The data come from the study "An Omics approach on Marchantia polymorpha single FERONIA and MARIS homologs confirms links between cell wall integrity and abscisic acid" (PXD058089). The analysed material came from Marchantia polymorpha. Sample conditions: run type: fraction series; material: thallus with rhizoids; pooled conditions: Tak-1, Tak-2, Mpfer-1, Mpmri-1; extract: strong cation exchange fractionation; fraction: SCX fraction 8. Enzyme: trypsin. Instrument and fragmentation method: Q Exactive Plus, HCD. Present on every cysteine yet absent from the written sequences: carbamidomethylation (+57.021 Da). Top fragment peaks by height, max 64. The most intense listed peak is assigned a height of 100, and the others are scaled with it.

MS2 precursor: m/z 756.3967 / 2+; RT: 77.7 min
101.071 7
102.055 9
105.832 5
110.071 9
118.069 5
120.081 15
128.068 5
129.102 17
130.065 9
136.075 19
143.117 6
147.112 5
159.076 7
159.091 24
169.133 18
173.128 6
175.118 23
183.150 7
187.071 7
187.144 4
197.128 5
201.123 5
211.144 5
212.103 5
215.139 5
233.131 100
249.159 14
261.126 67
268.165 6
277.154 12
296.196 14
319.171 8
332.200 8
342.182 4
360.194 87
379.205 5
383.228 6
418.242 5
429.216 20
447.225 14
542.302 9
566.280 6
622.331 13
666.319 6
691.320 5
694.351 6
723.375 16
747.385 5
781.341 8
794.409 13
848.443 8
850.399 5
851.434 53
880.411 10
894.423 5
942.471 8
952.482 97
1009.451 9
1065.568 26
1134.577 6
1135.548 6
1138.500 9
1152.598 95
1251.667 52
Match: M(ox)IVSITGATGFVGSR
Assignment confidence: 0.99
Calculated monoisotopic mass: 1510.7814 Da
Bond coverage: 11 of 14
Protein's organism: Marchantia polymorpha
Precursor neutral mass: 1510.779 Da
Residues whose order the peaks leave open: M1-I2, G10-F11, G13-S14
Fragment ions:
immonium F 120.081
internal-TG 159.076
internal-SI-CO 173.128
y1 175.118
internal-IT-CO 187.144
b2-CH4SO 197.128
internal-SI 201.123
internal-IT 215.139
a2 233.131
b2 261.126
b3-CH4SO 296.196
y3 319.171
a3 332.200
b3-H2O 342.182
b3 360.194
b4-CH4SO 383.228
y4 418.242
b4-H2O 429.216
b4 447.225
b5-H2O 542.302
y6 622.331
y7 723.375
precursor-H2O 2+ 747.385
y8 794.409
y9 851.434
y10 952.482
y11 1065.568
y12-H2O 1134.577
y12 1152.598
y13 1251.667